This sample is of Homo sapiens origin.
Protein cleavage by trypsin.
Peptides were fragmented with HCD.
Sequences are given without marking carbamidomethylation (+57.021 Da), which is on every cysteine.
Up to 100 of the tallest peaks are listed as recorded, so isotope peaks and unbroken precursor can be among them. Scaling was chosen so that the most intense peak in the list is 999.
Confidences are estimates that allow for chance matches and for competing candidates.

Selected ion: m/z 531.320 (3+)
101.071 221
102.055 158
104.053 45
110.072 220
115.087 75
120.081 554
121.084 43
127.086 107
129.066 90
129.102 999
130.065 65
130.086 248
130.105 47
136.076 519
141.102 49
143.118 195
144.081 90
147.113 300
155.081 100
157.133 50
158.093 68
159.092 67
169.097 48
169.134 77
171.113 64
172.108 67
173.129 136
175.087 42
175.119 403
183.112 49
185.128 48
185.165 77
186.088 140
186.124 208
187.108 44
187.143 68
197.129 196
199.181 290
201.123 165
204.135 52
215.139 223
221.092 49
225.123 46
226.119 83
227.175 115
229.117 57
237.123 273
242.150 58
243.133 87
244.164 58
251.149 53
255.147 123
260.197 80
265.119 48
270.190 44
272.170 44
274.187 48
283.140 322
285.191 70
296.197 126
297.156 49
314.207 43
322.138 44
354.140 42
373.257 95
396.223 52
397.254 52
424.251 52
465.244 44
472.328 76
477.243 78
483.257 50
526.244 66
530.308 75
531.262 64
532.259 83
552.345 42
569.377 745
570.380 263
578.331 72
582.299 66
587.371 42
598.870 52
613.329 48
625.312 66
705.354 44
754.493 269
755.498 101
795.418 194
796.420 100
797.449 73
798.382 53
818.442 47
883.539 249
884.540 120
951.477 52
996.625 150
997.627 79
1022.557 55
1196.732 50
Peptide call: PGQLSLLEGKPVVVR (90%)
Molecular formula: C72H126N20O20
Monoisotopic mass: 1590.9457 Da
Explained intensity: 34%
Backbone bonds with an ion: 12 of 14
Protein match: Golgi-associated RAB2 interactor protein 5B (GARIN5B, Q8N5Q1)
Residues: 742-756
Neutral mass: 1590.938 Da
Residues the ladder does not order: P1-G2, G9-K10
Annotation: 101.071 imm. Q, 102.055 imm. E, 127.086 a2, 155.081 b2, 158.093 y1-NH3, 175.119 y1, 255.147 a3, 274.187 y2, 283.140 b3, 285.191 y5++, 296.197 internal PVV, 314.207 internal LSL, 373.257 y3, 396.223 b4, 465.244 b5-H2O, 472.328 y4, 483.257 b5, 552.345 y5-NH3, 569.377 y5, 570.380 y5 M+1, 578.331 b6-H2O, 598.870 y11++, 754.493 y7, 755.498 y7 M+1, 883.539 y8, 884.540 y8 M+1, 996.625 y9, 997.627 y9 M+1, 1196.732 y11